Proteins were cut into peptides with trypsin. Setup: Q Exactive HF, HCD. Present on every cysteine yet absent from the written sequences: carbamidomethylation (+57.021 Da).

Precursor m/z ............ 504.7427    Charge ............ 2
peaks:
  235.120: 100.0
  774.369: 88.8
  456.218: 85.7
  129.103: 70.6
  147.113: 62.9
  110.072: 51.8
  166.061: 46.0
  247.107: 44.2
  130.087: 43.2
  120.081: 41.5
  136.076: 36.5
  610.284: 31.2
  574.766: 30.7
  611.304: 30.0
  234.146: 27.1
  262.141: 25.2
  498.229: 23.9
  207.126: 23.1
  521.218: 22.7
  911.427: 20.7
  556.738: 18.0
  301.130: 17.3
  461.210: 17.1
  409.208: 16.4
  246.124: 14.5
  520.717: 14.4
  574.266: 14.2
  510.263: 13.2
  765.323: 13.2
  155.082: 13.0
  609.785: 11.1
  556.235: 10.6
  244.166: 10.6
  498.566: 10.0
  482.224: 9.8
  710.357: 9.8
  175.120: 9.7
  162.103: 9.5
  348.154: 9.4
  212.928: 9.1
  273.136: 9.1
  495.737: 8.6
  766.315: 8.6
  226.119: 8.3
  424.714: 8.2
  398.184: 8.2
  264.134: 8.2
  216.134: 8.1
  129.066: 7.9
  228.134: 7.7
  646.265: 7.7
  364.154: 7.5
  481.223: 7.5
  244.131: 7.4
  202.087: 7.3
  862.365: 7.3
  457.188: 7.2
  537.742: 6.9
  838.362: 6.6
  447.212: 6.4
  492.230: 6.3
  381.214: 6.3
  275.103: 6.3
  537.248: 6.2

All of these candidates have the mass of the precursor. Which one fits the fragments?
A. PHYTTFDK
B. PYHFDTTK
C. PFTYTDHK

Candidate A. b and y ions with a match: 10 for A, 6 for B and 5 for C.

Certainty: high, 99%
Fragment assignments:
m/z 147.11: y1
m/z 262.14: y2
m/z 409.21: y3
m/z 510.26: y4
m/z 611.30: y5
m/z 774.37: y6
m/z 911.43: y7
m/z 456.22: y7 2+
m/z 235.12: b2
m/z 398.18: b3
m/z 129.10: y1-H2O
m/z 130.09: y1-NH3
m/z 244.13: y2-H2O
m/z 447.21: y7-H2O 2+
m/z 481.22: b4-H2O
m/z 207.13: a2
m/z 495.74: precursor-H2O 2+
m/z 273.14: internal HY-CO
m/z 301.13: internal HY
m/z 364.15: internal TFD
m/z 110.07: H immonium
m/z 120.08: F immonium
m/z 136.08: Y immonium